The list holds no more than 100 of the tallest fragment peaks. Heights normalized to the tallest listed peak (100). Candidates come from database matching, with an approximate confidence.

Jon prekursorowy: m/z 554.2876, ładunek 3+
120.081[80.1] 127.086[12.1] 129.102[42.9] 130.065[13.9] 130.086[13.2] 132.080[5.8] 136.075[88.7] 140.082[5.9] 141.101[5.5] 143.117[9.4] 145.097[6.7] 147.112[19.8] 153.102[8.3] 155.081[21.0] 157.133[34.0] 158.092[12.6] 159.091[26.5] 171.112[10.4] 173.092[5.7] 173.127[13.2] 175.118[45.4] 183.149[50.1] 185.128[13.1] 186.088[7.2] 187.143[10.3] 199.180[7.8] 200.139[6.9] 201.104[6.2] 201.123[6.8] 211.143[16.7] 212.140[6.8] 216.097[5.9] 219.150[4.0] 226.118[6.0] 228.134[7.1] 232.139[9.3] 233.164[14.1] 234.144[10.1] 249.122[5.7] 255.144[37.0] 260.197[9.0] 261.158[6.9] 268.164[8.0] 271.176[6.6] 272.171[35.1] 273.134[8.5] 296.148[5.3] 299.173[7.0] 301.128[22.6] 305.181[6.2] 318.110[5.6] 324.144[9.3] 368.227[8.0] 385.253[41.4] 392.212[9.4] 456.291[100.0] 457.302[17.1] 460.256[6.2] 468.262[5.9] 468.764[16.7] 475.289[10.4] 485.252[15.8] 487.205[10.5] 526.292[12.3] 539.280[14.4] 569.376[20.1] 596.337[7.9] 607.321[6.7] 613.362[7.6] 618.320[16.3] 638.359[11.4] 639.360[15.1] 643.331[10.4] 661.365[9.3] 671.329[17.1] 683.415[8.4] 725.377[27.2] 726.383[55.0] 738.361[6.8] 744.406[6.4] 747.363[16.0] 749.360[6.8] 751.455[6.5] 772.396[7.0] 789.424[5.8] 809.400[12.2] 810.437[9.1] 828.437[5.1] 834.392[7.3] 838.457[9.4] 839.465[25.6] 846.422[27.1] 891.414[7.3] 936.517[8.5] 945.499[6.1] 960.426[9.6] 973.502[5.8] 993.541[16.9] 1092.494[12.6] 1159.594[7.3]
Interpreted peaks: y(1)+ (175.118) | y(2)+ (272.171) | y(3)+ (385.253) | y(4)+ (456.291) | y(5)+ (569.376) | y(6)+ (683.415) | b(2)+ (185.128) | b(4)+ (485.252) | b(5)+ (671.329) | b(6)+ (834.392) | b(7)+ (891.414) | b(9)+ (1092.494) | y(1)-NH3+ (158.092) | y(2)-NH3+ (255.144) | y(3)-NH3+ (368.227) | y(9)-NH3+ (973.502) | y(10)-NH3+ (1159.594) | b(8)-H2O+ (960.426) | a(2)+ (157.133) | a(5)+ (643.331) | NLA internal (299.173) | YHW internal (487.205) | Imm-Y (136.075) | Imm-W (159.091)
Candidate sequences:
- ALYHWYGSNLALPR, confident
Mods: none; Formula: C79H113N21O19; Explained intensity: 38%; Backbone bonds with an ion: 11 of 13; Observed mass: 1659.841 Da; Stretches of unproven order: A1-L2, Y3-H4

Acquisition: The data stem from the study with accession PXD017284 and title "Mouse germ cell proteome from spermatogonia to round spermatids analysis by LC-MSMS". Material from Mus musculus was analysed. The enzyme used for digestion was trypsin. Data were collected with HCD fragmentation on Q Exactive HF.